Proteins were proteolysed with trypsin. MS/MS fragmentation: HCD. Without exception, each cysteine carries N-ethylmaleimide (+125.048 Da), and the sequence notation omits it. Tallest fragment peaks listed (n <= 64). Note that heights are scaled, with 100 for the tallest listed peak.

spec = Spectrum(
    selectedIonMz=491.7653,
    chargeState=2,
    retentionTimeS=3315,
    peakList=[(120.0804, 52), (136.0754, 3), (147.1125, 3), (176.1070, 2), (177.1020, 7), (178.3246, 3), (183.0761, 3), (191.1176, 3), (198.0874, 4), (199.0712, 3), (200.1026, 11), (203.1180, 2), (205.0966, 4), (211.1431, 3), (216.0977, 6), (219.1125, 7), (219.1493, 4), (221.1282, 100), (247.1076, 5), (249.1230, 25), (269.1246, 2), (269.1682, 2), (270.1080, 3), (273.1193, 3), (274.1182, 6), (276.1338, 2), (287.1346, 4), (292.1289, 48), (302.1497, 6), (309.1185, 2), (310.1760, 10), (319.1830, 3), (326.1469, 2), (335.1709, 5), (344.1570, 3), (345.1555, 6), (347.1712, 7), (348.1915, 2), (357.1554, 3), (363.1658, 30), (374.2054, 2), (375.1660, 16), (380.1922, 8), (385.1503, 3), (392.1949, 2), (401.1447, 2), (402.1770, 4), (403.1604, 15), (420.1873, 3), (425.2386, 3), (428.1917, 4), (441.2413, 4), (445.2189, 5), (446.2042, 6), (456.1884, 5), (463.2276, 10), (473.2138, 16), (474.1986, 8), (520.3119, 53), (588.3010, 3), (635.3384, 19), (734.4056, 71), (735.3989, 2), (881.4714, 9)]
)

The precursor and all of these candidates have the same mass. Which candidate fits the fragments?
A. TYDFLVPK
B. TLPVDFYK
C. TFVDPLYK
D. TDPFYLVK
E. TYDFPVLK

Which one? C, TFVDPLYK.

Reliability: almost certain, 99%
Interpreted peaks: imm. F (120.0804) | imm. Y (136.0754) | y1 (147.1125) | int PL (211.1431) | a2 (221.1282) | b2 (249.1230) | y2 (310.1760) | b3 (348.1915) | int PLY (374.2054) | int VDPL (425.2386) | y7 2+ (441.2413) | y4 (520.3119) | y5 (635.3384) | y6 (734.4056) | y7 (881.4714)